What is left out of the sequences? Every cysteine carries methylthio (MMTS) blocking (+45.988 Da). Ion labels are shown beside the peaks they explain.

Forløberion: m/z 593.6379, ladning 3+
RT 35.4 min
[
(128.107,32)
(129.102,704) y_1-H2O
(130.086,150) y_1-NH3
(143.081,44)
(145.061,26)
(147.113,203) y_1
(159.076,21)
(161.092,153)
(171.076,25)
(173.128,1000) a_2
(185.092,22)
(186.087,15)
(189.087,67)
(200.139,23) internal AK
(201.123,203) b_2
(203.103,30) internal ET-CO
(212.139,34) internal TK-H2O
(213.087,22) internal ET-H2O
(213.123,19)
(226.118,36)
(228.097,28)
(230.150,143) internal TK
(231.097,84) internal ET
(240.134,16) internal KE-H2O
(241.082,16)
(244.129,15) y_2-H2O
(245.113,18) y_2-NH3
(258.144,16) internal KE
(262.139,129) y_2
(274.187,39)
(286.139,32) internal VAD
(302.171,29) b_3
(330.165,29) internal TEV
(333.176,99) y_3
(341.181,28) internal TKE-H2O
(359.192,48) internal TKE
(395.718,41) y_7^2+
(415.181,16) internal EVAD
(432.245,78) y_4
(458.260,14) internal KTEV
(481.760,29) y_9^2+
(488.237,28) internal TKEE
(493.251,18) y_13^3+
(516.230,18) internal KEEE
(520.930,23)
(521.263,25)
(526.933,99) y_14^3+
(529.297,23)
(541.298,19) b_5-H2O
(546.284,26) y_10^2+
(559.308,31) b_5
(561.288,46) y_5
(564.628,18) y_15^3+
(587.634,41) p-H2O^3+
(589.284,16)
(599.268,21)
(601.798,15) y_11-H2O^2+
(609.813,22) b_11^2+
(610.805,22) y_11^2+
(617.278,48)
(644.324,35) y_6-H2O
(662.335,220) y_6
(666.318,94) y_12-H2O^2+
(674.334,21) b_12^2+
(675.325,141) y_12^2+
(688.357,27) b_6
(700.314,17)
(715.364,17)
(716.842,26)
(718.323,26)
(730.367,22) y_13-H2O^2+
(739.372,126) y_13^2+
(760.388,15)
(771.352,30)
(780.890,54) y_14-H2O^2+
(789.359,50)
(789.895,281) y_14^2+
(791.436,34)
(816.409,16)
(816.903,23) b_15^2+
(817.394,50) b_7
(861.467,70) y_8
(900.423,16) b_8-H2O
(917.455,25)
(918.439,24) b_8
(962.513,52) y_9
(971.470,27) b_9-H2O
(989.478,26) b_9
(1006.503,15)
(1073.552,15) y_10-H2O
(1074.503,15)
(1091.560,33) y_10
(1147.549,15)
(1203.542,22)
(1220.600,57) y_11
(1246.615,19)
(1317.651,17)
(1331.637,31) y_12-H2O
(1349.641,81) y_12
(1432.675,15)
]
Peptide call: SITKEEETAKTEVADK
Certainty: 99%
Other possibilities: -
Mods: none; Precursor neutral mass: 1777.892 Da; Residues the ladder does not order: none

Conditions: The sample was taken from Marchantia polymorpha. Proteolytic enzyme: trypsin. How were the spectra acquired? On Orbitrap Exploris 480, using HCD.